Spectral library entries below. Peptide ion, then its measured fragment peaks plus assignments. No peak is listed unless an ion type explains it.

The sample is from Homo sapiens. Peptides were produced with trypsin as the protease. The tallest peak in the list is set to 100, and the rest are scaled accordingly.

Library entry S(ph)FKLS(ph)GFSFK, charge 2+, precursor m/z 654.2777
345.188|2% [b3-98]
381.211|3% [y3]
458.277|4% [b4-98]
497.249|7% [y8^2]
521.789|3% [y9-98^2]
556.251|4% [b4]
585.300|3% [y5]
605.291|100% [prec-98^2]
682.300|2% [b6-98]
752.307|4% [y6]
767.414|9% [y7-98]
865.386|3% [y7]
Estimated confidence: very high

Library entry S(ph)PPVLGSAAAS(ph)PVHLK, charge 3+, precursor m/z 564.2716
357.211|29% [internal VLGS]
367.221|53% [y7-98^2]
487.247|26% [y9^2]
510.283|33% [y11-98^2]
531.614|29% [prec-98^3]
533.315|26% [b6-98]
691.376|100% [b8-98]
713.874|59% [y14^2]
733.443|43% [y7-98]
760.382|38% [y6]
762.411|37% [y15^2]
833.451|32% [b10-98]
Estimated confidence: very high